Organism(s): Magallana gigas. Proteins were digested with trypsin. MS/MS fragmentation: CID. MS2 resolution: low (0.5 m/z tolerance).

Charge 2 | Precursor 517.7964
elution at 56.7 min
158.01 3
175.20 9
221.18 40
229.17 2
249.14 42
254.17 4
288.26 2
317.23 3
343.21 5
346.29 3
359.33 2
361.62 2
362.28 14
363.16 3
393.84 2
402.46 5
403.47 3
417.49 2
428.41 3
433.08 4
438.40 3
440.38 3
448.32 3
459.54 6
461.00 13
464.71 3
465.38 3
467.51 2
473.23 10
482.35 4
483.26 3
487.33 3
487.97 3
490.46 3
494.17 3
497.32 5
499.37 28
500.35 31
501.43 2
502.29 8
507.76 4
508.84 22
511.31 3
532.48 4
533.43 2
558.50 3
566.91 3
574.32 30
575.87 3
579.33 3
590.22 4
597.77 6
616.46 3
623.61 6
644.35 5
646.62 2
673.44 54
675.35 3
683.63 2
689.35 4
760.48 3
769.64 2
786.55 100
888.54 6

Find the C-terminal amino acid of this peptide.
Lysine, i.e. K.

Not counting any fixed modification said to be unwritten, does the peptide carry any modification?
Modifications to report: none.

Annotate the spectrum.
346.29 (y(3)), 574.32 (y(5)), 673.44 (y(6)), 786.55 (y(7)), 249.14 (b(2)), 362.28 (b(3)), 689.35 (b(6)), 760.48 (b(7)), 888.54 (b(8)), 221.18 (a(2)), 508.84 (prec-H2O 2+), 363.16 (b(3) isotope)

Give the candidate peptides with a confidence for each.
TFLVDLAQK
Estimated probability: 99%
Alternative assignments: none